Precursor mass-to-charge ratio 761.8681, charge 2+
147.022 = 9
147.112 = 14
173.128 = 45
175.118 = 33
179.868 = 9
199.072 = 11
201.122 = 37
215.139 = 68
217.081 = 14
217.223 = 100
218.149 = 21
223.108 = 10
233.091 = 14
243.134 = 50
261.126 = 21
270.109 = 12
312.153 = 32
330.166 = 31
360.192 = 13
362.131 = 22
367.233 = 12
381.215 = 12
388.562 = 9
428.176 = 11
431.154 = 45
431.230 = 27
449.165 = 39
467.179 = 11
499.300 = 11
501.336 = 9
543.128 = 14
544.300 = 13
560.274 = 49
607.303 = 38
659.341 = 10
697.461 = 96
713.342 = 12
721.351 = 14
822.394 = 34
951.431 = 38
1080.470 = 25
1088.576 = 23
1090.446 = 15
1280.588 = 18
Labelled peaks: y1 at 147.112, y2 at 218.149, y3 at 381.215, y5 at 607.303, y6 at 721.351, y7 at 822.394, y8 at 951.431, y9 at 1080.470, y11 at 1280.588, b2 at 243.134, b3 at 330.166, y2-17 at 201.122, b3-18 at 312.153, a2 at 215.139
ID: LESLEETNPEYAK (0.99)
Modifications: none; Molecular formula: C66H103N15O26; Explained intensity: 38%; Cleavages seen: 10 of 12; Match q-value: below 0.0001; Order taken from the database: L1-E2, P9-E10

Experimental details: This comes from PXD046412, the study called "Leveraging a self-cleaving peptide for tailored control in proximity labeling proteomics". Species: Homo sapiens. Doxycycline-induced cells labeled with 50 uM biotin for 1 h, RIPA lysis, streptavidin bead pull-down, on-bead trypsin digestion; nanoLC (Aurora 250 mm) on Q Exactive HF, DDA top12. Proteins were proteolysed with trypsin. For these measurements the instrument was Q Exactive HF. Fragments with a clear isotope pattern were recalculated as singly charged ions.